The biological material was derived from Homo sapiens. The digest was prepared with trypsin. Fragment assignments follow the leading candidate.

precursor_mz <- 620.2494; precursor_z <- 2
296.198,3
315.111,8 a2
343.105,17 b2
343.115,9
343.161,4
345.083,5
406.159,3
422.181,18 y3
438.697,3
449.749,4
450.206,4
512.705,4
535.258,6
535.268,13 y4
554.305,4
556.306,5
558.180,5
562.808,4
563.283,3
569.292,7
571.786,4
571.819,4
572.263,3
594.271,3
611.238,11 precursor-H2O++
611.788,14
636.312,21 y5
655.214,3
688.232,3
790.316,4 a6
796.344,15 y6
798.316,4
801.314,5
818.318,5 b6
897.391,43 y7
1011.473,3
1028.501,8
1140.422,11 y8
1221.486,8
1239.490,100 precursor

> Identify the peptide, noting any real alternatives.
VY[+79.9663]TC[+57.0215]TIC[+57.0215]SR
Reliability: confident
Other candidates: none

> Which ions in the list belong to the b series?
b2 and b6.

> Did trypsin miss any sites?
None were missed.

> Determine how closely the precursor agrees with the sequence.
The error is +1.4 ppm relative to the theoretical m/z of 620.2485.